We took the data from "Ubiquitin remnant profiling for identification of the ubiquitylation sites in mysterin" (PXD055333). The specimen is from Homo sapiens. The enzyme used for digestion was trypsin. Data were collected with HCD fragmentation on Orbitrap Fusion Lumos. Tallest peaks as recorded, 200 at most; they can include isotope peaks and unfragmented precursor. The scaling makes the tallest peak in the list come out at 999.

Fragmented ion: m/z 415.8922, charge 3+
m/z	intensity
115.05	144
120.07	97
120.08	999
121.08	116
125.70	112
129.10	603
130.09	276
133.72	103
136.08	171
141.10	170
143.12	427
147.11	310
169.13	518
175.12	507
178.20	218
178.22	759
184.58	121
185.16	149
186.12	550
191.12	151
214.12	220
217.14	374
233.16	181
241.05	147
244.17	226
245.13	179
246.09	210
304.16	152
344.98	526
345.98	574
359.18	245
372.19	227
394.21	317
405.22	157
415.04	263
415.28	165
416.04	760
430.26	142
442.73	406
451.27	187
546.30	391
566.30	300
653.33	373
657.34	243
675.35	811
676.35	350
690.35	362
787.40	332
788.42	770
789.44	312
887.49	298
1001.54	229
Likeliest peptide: LMNVIEK[GG]ER [very high, 99%]
PTMs: a diglycine remnant of ubiquitin on K7
Chemical formula: C52H92N16O17S
Theoretical neutral mass: 1244.6547 Da
Mass error: +0.1 ppm
Explained intensity: 27%
Bond coverage: 7 of 8
Protein: Replication factor C subunit 2 (RFC2, P35250)
Precursor neutral mass: 1244.655 Da
Order not shown by the fragments: L1-M2
Peaks accounted for:
y1+: 175.12
a2+: 217.14
b2+: 245.13
y2+: 304.16
b3+: 359.18
y3+: 546.30
y4-H2O+: 657.34
y4+: 675.35
y4+ isotope: 676.35
y5+: 788.42
y6+: 887.49
y7+: 1001.54